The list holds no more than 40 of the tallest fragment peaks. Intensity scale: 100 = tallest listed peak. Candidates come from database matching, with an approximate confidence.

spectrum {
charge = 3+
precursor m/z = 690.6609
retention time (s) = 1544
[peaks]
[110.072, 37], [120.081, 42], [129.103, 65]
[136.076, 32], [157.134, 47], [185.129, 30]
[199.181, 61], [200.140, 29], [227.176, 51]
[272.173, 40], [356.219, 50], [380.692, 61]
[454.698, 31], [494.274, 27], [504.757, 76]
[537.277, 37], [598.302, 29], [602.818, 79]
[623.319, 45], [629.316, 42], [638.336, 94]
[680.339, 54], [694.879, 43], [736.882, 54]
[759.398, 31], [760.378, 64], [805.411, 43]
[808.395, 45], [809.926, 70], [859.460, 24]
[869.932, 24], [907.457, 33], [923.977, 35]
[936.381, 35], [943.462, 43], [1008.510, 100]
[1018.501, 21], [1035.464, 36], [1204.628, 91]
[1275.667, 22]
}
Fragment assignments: {"808.395": "y7+", "907.457": "y8+", "936.381": "b7+", "1035.464": "b8+", "129.103": "y1-H2O+", "1018.501": "y9-NH3+", "110.072": "H immonium", "120.081": "F immonium", "136.076": "Y immonium"}
Ranking:
#1 YWMHNGFVQVDAEKMSK (probable, 90%)
Mods: none | Chemical formula: C93H136N24O26S2 | Calculated mass: 2068.9499 Da | Precursor mass error: +5.3 ppm | Share of listed intensity explained: 19% | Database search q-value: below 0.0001 | Protein's organism: Nitratidesulfovibrio vulgaris | Order taken from the database: Y1-F7, D11-K17
Likely also present: ALFEHLAAEEAKHEATFR, charge 3, m/z 690.69; its peaks: b2+ 185.129, y4+ 494.274, b5+ 598.302, y5+ 623.319, y6+ 760.378

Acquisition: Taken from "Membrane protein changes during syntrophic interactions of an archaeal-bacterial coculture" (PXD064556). Species listed for the study: Nitratidesulfovibrio vulgaris str. Hildenborough and Methanococcus maripaludis S2. Sample conditions: material: whole cells; medium: CCMA medium, anaerobic, 37 °C; time: stationary phase. Cleaved with trypsin. The instrument in this experiment was Orbitrap Exploris 480; ions were fragmented by HCD.